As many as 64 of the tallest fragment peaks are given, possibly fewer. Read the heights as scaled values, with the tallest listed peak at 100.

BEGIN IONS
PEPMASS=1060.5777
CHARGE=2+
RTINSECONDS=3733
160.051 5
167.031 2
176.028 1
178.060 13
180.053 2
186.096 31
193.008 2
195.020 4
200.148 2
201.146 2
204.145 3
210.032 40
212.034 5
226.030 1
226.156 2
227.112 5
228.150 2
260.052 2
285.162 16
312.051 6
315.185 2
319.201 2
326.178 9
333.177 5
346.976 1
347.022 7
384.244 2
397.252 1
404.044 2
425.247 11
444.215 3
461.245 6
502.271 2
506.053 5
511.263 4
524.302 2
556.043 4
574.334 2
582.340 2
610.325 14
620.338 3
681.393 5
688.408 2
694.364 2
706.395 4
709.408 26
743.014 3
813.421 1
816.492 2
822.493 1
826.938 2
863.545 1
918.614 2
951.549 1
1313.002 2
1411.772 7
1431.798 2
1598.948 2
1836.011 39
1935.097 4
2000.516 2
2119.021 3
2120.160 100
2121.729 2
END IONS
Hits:
1. GQVPEVVPHITFELLQEGK [fairly confident]
Mods: none
Matched intensity: 64%
Bonds covered: 9 of 18
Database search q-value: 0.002
Protein match: Alpha-1-B glycoprotein (A1BG, A0A8I3MIF9)
Position in protein: 523-541
Protein's organism: Canis lupus
Precursor neutral mass: 2119.141 Da
Residues whose order the peaks leave open: G1-Q2, P4-E5, P8-L14, G18-K19
Fragment annotation: 186.096 -> b2, 204.145 -> y2, 285.162 -> b3, 326.178 -> VPE internal, 333.177 -> y3, 425.247 -> VPEV internal, 444.215 -> y4-NH3, 461.245 -> y4, 511.263 -> b5, 574.334 -> y5, 582.340 -> a6, 610.325 -> b6, 706.395 -> y12++, 709.408 -> b7, 1411.772 -> y12, 1836.011 -> y16, 1935.097 -> y17, 2120.160 -> precursor

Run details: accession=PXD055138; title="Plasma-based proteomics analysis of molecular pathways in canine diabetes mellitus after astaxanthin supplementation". The sample analysed here came from Canis lupus familiaris. Sample details: material: blood plasma (pooled within group); health: diabetes mellitus; time: day 0; method: nano-LC C18, positive mode, Q-TOF compact, label-free. Digestion protease: trypsin.